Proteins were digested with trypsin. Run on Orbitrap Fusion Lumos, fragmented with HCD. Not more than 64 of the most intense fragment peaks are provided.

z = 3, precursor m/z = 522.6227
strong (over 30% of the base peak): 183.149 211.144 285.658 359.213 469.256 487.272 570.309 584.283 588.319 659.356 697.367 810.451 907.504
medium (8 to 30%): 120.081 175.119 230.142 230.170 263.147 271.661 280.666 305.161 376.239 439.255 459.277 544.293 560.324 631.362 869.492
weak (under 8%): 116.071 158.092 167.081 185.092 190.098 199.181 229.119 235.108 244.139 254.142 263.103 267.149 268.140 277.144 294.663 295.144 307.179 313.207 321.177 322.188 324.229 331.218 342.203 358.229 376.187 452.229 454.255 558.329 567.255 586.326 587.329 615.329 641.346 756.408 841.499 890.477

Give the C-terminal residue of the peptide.
Arginine, i.e. R.

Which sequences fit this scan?
#1 (+229.16)-EQTAPLIDFFR [0.99]

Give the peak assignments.
588.319 -> b3 | 907.504 -> y7 | 659.356 -> b4 | 487.272 -> b2 | 697.367 -> y5 | 469.256 -> y3 | 183.149 -> internal PL-CO | 584.283 -> y4 | 570.309 -> b3-H2O | 810.451 -> y6 | 211.144 -> internal PL | 359.213 -> b1 | 175.119 -> y1 | 560.324 -> a3 | 120.081 -> F immonium | 631.362 -> a4 | 305.161 -> y2-NH3 | 230.170 -> tag ion | 439.255 -> internal PLID | 459.277 -> a2 | 869.492 -> b6 | 342.203 -> internal LID | 452.229 -> y3-NH3 | 641.346 -> b4-H2O | 331.218 -> a1 | 322.188 -> y2 | 158.092 -> y1-NH3 | 263.103 -> internal DF | 235.108 -> internal DF-CO | 267.149 -> internal FF-CO | 567.255 -> y4-NH3 | 376.187 -> internal IDF | 229.119 -> internal ID | 454.255 -> y7++ | 841.499 -> a6 | 890.477 -> y7-NH3 | 324.229 -> internal PLI | 756.408 -> b5 | 295.144 -> internal FF | 586.326 -> internal PLIDF